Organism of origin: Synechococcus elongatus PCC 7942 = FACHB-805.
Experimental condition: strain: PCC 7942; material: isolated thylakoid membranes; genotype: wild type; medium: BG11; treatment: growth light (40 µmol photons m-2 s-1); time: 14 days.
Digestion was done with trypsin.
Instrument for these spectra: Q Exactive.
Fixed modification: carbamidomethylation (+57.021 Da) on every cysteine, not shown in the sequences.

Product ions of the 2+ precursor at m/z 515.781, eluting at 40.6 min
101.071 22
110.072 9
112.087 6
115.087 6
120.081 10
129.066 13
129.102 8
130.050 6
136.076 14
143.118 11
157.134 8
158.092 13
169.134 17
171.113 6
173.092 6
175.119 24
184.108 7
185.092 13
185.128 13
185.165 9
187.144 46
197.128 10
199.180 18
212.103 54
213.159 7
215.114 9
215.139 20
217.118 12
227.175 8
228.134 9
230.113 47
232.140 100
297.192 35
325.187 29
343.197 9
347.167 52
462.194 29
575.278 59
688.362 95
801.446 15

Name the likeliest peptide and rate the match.
1. GATILLDDGR (99%)

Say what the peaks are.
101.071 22 a2
110.072 9 n/a
112.087 6 imm R-NH3
115.087 6 n/a
120.081 10 n/a
129.066 13 b2
129.102 8 n/a
130.050 6 n/a
136.076 14 n/a
143.118 11 n/a
157.134 8 n/a
158.092 13 y1-NH3
169.134 17 n/a
171.113 6 n/a
173.092 6 internal-AT
175.119 24 y1
184.108 7 n/a
185.092 13 n/a
185.128 13 n/a
185.165 9 n/a
187.144 46 internal-TI-CO
197.128 10 internal-TI-H2O
199.180 18 internal-IL-CO
212.103 54 b3-H2O
213.159 7 n/a
215.114 9 y2-NH3
215.139 20 internal-TI
217.118 12 n/a
227.175 8 internal-IL
228.134 9 n/a
230.113 47 b3
232.140 100 y2
297.192 35 n/a
325.187 29 b4-H2O
343.197 9 b4
347.167 52 y3
462.194 29 y4
575.278 59 y5
688.362 95 y6
801.446 15 y7